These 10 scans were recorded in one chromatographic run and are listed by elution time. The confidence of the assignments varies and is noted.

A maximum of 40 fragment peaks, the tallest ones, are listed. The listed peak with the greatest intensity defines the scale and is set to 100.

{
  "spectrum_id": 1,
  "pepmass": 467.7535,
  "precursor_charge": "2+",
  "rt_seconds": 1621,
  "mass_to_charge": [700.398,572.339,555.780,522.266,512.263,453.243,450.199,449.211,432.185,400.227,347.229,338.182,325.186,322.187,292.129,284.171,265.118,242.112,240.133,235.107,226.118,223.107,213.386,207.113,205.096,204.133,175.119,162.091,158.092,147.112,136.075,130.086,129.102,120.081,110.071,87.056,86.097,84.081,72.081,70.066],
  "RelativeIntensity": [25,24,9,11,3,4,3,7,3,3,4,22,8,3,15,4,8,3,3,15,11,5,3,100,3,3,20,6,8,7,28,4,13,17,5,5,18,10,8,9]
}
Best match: SFGAPQVTK
Confidence in the match: firm
Modifications: none
Precursor mass error: +0.5 ppm
Measured neutral mass: 933.492 Da
Labelled peaks: 147.11 is y(1); 347.23 is y(3); 572.34 is y(5); 700.40 is y(7); 235.11 is b(2); 292.13 is b(3); 129.10 is y(1)-H2O; 130.09 is y(1)-NH3; 207.11 is a(2); 205.10 is internal FG; 226.12 is internal PQ; 325.19 is internal PQV; 70.07 is Imm-P; 72.08 is Imm-V; 84.08 is Imm-K-NH3; 120.08 is Imm-F

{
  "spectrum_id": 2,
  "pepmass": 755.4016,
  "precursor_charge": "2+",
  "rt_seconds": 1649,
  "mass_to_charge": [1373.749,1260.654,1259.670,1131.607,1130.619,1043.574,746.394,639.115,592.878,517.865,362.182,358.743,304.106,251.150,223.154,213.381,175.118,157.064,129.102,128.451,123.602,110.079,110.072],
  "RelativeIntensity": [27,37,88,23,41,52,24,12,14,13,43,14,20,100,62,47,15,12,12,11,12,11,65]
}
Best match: HLESPSLQSDLKR
Confidence in the match: good
Modifications: none
Precursor mass error: -4.0 ppm
Measured neutral mass: 1508.789 Da
Labelled peaks: 175.12 is y(1); 1043.57 is y(9); 1130.62 is y(10); 1259.67 is y(11); 251.15 is b(2); 362.18 is b(3)-H2O; 223.15 is a(2); 746.39 is parent-H2O++; 110.07 is Imm-H

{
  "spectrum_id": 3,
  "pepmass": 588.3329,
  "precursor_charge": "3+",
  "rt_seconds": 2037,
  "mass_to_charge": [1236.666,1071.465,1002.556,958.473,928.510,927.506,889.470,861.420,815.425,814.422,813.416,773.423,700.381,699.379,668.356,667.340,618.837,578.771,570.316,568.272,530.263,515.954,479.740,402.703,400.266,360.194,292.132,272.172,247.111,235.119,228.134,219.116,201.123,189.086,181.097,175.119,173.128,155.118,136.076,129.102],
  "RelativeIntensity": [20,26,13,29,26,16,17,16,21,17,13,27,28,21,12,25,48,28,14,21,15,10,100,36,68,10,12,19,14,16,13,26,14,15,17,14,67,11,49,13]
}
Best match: TVQVVPHITNEIKER
Confidence in the match: good
Modifications: none
Precursor mass error: +1.8 ppm
Measured neutral mass: 1761.977 Da
Labelled peaks: 175.12 is y(1); 889.47 is y(7); 1002.56 is y(8); 570.32 is y(9)++; 1236.67 is y(10); 618.84 is y(10)++; 201.12 is b(2); 773.42 is y(13)-NH3++; 173.13 is a(2)

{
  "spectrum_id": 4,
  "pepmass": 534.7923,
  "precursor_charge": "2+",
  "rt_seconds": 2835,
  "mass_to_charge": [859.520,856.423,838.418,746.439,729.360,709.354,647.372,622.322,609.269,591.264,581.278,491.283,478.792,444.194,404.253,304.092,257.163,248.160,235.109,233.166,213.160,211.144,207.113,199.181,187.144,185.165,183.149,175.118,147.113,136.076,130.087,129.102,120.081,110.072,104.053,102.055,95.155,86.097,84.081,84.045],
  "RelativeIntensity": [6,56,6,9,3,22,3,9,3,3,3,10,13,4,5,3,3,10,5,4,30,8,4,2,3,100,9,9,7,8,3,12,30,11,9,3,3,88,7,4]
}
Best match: VIFSMSGVTK
Confidence in the match: firm
Modifications: none
Precursor mass error: +1.4 ppm
Measured neutral mass: 1067.570 Da
Labelled peaks: 147.11 is y(1); 248.16 is y(2); 404.25 is y(4); 491.28 is y(5); 622.32 is y(6); 709.35 is y(7); 856.42 is y(8); 213.16 is b(2); 129.10 is y(1)-H2O; 130.09 is y(1)-NH3; 838.42 is y(8)-H2O; 185.17 is a(2); 207.11 is internal FS-CO; 235.11 is internal FS; 84.08 is Imm-K-NH3; 86.10 is Imm-L/I; 104.05 is Imm-M; 120.08 is Imm-F

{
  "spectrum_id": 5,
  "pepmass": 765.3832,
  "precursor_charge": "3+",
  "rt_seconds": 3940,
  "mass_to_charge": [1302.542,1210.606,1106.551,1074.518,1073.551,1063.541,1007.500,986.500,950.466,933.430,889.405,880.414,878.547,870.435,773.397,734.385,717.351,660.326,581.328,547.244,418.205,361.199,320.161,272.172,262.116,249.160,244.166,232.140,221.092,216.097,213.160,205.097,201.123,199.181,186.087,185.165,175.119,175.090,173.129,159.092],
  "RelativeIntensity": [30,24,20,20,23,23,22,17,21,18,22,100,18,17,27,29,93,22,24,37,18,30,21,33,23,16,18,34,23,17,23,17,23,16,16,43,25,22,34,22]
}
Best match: KAAEFMSSNTDAYALLGYTLK
Confidence in the match: tentative
Next best: FGGATGNFNAHLVAYPSIDWR via the M+1 peak (speculative)
Measured neutral mass: 2293.128 Da
Labelled peaks under the best match: 581.33 is y(5); 878.55 is y(8); 1074.52 is b(20)++; 660.33 is b(6)-H2O
Probable second peptide in the scan: AMSAYDKDFSDAIYGIEADGR, charge 3, m/z 765.68; its peaks: 175.12 is y(1); 232.14 is y(2); 418.21 is y(4); 547.24 is y(5); 717.35 is y(7); 880.41 is y(8)

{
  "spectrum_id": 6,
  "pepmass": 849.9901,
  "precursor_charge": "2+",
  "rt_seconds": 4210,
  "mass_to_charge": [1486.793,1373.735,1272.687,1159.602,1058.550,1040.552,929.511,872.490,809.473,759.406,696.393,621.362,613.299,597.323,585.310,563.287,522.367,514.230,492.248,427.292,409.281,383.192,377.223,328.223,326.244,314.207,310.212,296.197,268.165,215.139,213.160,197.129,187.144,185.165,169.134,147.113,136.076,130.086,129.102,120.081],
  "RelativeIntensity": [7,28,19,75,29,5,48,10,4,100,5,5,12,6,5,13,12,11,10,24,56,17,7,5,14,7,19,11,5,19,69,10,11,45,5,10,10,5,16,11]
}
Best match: VIITITEGIPVADMVK
Confidence in the match: firm
Modifications: none
Precursor mass error: +1.1 ppm
Measured neutral mass: 1697.966 Da
Labelled peaks: 147.11 is y(1); 377.22 is y(3); 492.25 is y(4); 563.29 is y(5); 759.41 is y(7); 872.49 is y(8); 929.51 is y(9); 1058.55 is y(10); 1159.60 is y(11); 1272.69 is y(12); 1373.74 is y(13); 213.16 is b(2); 326.24 is b(3); 427.29 is b(4); 129.10 is y(1)-H2O; 130.09 is y(1)-NH3; 1040.55 is y(10)-H2O; 409.28 is b(4)-H2O; 522.37 is b(5)-H2O; 809.47 is b(8)-H2O; 185.17 is a(2); 169.13 is internal PV-CO; 187.14 is internal IT-CO; 197.13 is internal PV; 215.14 is internal IT; 268.17 is internal GIP; 310.21 is internal IPV; 328.22 is internal IIT; 383.19 is internal PVAD; 514.23 is internal PVADM; 613.30 is internal PVADMV

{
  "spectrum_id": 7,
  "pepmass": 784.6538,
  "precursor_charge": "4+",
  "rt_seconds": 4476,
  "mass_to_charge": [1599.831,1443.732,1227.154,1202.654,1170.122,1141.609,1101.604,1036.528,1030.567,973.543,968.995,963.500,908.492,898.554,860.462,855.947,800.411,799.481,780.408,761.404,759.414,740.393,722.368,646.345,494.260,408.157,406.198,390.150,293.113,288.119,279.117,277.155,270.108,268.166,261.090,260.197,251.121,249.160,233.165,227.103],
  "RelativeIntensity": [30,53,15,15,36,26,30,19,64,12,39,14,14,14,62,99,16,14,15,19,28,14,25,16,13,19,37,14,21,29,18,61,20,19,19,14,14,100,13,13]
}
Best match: LYEMFLGPLEQSKPWNTAGITGTHGFLK
Confidence in the match: fair
Next best: LYEMFLGPLEQSKPWNTAGITGAHSFLK (speculative)
Measured neutral mass: 3134.586 Da
Labelled peaks under the best match: 260.20 is y(2); 759.41 is y(7); 860.46 is y(8); 973.54 is y(9); 1030.57 is y(10); 1101.60 is y(11); 1202.65 is y(12); 1599.83 is y(15); 800.41 is y(15)++; 1036.53 is y(19)++; 1141.61 is y(21)++; 761.40 is y(21)+++; 1170.12 is y(22)++; 780.41 is y(22)+++; 277.16 is b(2); 406.20 is b(3); 855.95 is y(16)-NH3++; 963.50 is y(18)-NH3++; 249.16 is a(2); 251.12 is internal MF-CO; 261.09 is internal EM; 268.17 is internal LGP; 279.12 is internal MF; 293.11 is internal YE; 390.15 is internal EMF-H2O; 408.16 is internal EMF

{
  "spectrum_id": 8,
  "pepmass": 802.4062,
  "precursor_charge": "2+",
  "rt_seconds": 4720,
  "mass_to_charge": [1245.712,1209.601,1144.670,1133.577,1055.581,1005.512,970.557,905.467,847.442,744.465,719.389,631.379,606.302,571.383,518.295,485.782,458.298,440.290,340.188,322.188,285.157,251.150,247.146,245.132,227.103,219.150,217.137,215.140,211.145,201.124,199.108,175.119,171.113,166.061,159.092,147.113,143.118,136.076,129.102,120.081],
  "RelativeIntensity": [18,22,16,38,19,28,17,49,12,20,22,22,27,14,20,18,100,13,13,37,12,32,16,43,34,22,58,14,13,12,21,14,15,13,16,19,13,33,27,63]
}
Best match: GLNWDLWLGTAAMR
Confidence in the match: firm
Modifications: none
Precursor mass error: +0.1 ppm
Measured neutral mass: 1602.798 Da
Labelled peaks: 175.12 is y(1); 606.30 is y(6); 719.39 is y(7); 905.47 is y(8); 1133.58 is y(10); 171.11 is b(2); 285.16 is b(3); 1209.60 is b(11)-H2O; 143.12 is a(2); 159.09 is Imm-W

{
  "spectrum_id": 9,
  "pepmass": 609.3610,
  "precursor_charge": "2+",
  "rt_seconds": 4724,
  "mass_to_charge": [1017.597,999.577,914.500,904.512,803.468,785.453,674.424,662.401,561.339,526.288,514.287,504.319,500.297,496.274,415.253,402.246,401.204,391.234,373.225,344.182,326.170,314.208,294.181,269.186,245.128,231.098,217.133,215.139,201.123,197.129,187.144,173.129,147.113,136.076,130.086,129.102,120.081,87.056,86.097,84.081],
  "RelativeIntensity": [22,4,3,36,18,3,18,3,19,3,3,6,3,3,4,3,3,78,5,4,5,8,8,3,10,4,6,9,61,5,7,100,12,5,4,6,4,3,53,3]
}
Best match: SLLTELGLPFK
Confidence in the match: firm
Modifications: none
Precursor mass error: +0.6 ppm
Measured neutral mass: 1216.707 Da
Labelled peaks: 147.11 is y(1); 294.18 is y(2); 391.23 is y(3); 504.32 is y(4); 561.34 is y(5); 674.42 is y(6); 803.47 is y(7); 904.51 is y(8); 1017.60 is y(9); 201.12 is b(2); 314.21 is b(3); 415.25 is b(4); 129.10 is y(1)-H2O; 130.09 is y(1)-NH3; 373.23 is y(3)-H2O; 785.45 is y(7)-H2O; 500.30 is y(9)-H2O++; 526.29 is b(5)-H2O; 173.13 is a(2); 187.14 is internal LT-CO; 197.13 is internal LT-H2O; 215.14 is internal LT; 217.13 is internal PF-CO; 231.10 is internal TE; 245.13 is internal PF; 326.17 is internal LTE-H2O; 344.18 is internal LTE; 401.20 is internal TELG; 84.08 is Imm-K-NH3; 86.10 is Imm-L/I; 120.08 is Imm-F

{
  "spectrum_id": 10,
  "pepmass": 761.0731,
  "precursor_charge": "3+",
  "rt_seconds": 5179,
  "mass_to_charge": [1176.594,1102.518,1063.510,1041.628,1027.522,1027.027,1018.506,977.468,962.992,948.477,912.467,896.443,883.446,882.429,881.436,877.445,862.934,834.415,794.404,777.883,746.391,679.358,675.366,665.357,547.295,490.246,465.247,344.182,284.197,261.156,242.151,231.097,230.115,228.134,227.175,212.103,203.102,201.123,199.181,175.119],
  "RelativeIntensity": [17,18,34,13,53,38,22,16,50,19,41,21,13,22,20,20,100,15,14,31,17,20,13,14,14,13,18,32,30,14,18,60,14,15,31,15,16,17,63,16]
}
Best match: VKLDEIDHQILDMLIDNTR
Confidence in the match: tentative
Measured neutral mass: 2280.197 Da
Labelled peaks: 175.12 is y(1); 977.47 is y(8); 1027.52 is y(17)++; 1018.51 is y(17)-H2O++

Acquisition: The sample comes from Maribacter sp. MAR_2009_72. Sample details: strain: MAR_2009_72 (DSM 29384); material: cells; medium: HaHa_100V with 0.3 g/L casamino acids; treatment: galactose; dose: 2 g/L; time: harvest at OD600 0.25. The proteins were cleaved with trypsin. MS2 spectra: HCD, acquired on Q Exactive HF.